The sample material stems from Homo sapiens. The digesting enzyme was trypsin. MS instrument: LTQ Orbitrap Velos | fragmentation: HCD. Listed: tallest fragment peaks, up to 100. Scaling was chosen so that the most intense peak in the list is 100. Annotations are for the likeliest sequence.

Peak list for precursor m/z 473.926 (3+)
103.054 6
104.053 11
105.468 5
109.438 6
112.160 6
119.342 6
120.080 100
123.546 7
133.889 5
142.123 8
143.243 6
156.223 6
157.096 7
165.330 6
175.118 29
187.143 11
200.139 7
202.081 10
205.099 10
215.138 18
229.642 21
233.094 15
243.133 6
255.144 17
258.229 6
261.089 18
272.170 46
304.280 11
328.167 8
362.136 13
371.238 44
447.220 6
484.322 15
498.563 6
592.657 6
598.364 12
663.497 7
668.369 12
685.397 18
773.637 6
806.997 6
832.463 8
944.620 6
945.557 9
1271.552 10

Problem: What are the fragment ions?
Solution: y1 +R at 175.118 | y2 +P at 272.170 | y3 +V at 371.238 | y4 +I at 484.322 | y5 +N at 598.364 | y6 +S at 685.397 | y7 +F at 832.463 | b2 +IT at 215.138 | y2-NH3 at 255.144 | y6-NH3 at 668.369 | b3-H2O at 328.167 | a2 at 187.143 | internal-SN at 202.081 | internal-TM-CO at 205.099 | internal-TM at 233.094 | internal-EL at 243.133 | internal-ME at 261.089 | internal-TME at 362.136 | Imm-M at 104.053 | Imm-F at 120.080

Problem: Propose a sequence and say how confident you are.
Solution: ITMELFSNIVPR 99%